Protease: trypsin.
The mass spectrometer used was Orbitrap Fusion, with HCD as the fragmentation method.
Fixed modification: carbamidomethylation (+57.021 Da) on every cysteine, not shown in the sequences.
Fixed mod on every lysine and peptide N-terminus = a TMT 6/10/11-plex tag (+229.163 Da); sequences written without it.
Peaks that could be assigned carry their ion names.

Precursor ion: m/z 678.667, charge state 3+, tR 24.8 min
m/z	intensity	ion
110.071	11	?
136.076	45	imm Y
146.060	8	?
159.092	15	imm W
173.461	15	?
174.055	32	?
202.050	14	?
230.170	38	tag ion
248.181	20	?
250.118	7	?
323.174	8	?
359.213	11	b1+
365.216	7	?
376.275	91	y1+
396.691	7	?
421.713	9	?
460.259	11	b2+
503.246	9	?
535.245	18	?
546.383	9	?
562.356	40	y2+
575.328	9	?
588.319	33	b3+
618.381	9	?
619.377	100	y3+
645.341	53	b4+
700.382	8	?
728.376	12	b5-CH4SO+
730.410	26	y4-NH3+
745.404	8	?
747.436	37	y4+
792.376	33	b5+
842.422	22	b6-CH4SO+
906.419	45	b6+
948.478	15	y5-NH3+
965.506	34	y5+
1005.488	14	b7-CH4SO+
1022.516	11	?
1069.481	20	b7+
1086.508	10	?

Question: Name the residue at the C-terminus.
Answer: Lysine [K].

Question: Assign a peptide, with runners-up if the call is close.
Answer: ETQGM(+15.99)NYW(+31.99)QGWK (90%)

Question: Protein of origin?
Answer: Lysozyme-like protein 1 (LYZL1, Q6UWQ5), residues 119 to 130 (shared; other genes: 1).

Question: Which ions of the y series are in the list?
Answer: y1, y2, y3, y4 and y5.

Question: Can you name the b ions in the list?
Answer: b1, b2, b3, b4, b5, b6 and b7.